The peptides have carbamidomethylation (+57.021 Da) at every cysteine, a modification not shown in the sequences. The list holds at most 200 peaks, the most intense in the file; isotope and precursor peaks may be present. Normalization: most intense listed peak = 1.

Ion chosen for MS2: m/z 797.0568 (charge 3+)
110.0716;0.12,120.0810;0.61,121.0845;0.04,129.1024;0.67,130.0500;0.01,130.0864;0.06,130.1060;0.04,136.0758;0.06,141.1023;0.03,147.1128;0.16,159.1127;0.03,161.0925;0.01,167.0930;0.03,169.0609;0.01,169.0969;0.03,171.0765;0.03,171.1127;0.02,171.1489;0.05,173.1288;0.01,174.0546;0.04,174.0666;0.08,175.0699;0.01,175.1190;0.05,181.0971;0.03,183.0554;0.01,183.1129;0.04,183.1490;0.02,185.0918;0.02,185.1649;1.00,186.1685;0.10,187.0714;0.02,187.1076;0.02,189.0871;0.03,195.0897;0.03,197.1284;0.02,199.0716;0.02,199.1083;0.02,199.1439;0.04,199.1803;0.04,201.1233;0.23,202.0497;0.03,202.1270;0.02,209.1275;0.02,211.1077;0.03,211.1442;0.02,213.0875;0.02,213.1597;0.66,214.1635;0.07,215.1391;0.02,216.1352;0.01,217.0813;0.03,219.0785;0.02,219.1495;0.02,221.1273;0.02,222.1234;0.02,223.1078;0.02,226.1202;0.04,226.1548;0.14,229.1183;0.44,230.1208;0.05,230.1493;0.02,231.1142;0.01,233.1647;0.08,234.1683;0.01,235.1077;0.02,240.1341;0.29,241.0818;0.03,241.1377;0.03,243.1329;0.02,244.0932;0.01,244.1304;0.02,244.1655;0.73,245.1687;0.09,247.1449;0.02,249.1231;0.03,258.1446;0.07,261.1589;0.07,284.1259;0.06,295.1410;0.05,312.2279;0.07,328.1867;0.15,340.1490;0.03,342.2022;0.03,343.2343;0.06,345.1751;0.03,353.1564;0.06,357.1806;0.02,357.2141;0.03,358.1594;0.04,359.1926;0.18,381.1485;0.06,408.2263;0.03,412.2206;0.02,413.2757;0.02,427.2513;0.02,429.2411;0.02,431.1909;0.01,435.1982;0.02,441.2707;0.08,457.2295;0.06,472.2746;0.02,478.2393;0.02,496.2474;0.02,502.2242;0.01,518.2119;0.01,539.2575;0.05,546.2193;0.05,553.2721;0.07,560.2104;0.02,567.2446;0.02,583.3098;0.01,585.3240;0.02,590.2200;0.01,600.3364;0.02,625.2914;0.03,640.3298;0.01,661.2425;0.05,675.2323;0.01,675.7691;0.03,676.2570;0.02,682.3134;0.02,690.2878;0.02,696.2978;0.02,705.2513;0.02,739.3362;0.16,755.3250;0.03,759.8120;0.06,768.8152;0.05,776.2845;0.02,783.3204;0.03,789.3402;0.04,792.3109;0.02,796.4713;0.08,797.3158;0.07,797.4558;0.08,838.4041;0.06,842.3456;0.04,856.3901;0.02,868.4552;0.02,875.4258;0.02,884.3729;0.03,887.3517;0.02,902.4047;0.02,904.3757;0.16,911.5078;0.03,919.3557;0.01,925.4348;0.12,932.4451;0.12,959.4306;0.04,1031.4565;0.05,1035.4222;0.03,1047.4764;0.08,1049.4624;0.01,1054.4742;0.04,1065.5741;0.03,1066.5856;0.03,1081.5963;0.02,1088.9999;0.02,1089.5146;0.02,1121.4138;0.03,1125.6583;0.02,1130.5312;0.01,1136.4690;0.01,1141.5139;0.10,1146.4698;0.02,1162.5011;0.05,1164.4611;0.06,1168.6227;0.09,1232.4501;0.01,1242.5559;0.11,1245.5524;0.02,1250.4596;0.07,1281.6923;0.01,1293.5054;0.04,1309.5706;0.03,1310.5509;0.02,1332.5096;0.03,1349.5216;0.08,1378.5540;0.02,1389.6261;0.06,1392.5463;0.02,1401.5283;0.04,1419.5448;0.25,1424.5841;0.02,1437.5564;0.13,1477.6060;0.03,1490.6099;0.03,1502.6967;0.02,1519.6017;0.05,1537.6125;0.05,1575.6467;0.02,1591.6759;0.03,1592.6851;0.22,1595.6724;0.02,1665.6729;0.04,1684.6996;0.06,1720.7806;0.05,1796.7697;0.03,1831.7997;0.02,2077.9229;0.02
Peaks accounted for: 185.1649 (a2) | 244.1655 (y2) | 129.1024 (y1-H2O) | 213.1597 (b2) | 120.0810 (immonium F) | 1592.6851 (y14) | 147.1128 (y1) | 328.1867 (internal-VVE) | 226.1548 (y2-H2O) | 932.4451 (y8) | 186.1685 (a2 isotope) | 245.1687 (y2 isotope) | 441.2707 (b4) | 1047.4764 (y9) | 312.2279 (b3) | 214.1635 (b2 isotope) | 343.2343 (y3) | 130.0864 (y1-NH3) | 457.2295 (internal-VEVE) | 284.1259 (internal-PAD) | 1720.7806 (y15) | 661.2425 (internal-PADFDD) | 1162.5011 (y10) | 546.2193 (internal-PADFD) | 121.0845 (immonium F isotope) | 130.1060 (y1-H2O isotope) | 358.1594 (internal-EVE) | 340.1490 (internal-EVE-H2O) | 357.2141 (internal-VEK) | 1309.5706 (y11) | 412.2206 (internal-KPAD) | 1088.9999 (y19++) | 1424.5841 (y12) | 600.3364 (y5) | 875.4258 (y7) | 413.2757 (a4) | 1831.7997 (y16-H2O) | 472.2746 (y4) | 2077.9229 (y18) | 1575.6467 (y14-NH3) | 431.1909 (internal-PADF) | 583.3098 (y5-NH3)
Leading candidate: LVVEVEKPADFDDGGW[Dioxidation]QEVPK
Confidence: very likely
Modified residues: dioxidation on W16; Elemental formula: C107H161N25O37; Precursor mass error: +0.0 ppm; Share of listed intensity explained: 46%; Bonds covered: 16 of 20

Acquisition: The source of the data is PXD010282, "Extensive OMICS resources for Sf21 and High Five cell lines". The study's record names Spodoptera frugiperda and Trichoplusia ni. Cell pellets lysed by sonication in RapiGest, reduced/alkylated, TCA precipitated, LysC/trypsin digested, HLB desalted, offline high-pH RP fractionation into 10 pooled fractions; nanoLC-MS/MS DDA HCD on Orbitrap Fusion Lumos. Sample details: strain: Sf21; material: cells; extract: tryptic peptides, high pH reversed-phase prefractionated; method: MaxQuant Andromeda peak list, HCD FTMS. Digested with trypsin. Peaks come from MaxQuant's processed lists, in which most multiply charged fragments are given as 1+.